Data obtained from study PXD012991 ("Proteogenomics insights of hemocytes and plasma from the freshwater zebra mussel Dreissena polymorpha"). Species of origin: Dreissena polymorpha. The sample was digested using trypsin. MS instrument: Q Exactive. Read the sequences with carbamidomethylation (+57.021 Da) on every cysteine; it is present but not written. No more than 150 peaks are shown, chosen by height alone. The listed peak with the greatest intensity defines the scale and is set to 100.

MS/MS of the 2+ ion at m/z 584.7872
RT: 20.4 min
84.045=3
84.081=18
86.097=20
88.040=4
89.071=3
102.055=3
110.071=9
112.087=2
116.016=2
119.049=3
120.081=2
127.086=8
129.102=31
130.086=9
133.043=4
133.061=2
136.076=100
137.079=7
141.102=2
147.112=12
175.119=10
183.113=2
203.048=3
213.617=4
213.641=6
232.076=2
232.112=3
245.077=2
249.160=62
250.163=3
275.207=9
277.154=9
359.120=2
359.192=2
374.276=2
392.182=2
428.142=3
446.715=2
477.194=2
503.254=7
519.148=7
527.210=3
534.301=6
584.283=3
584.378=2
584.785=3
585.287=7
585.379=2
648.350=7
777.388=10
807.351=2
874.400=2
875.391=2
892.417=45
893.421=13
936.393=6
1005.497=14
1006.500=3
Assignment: YLDENCVKK
Estimated probability: 0.99
Modified residues: only the fixed ones; Molecular formula: C50H81N13O17S; Calculated monoisotopic mass: 1167.5594 Da; Precursor mass error: +0.4 ppm; Explained intensity: 81%; Backbone bonds with an ion: 8 of 8; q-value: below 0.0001; Residues whose order the peaks leave open: none
Identified fragments:
imm E-18 84.045
imm K-17 84.081
imm L/I 86.097
imm D 88.040
imm E 102.055
y1-18 129.102
y1-17 130.086
imm C(cam) 133.043
imm Y 136.076
imm Y iso1 137.079
y1 147.112
internal-DE 245.077
a2 249.160
a2 iso1 250.163
y2 275.207
b2 277.154
internal-DEN 359.120
y3 374.276
b3 392.182
y7^2 446.715
y8^2 503.254
internal-DENC 519.148
y4 534.301
precursor^2 584.785
y5 648.350
y6 777.388
y7-18 874.400
y7-17 875.391
y7 892.417
y7 iso1 893.421
y8 1005.497
y8 iso1 1006.500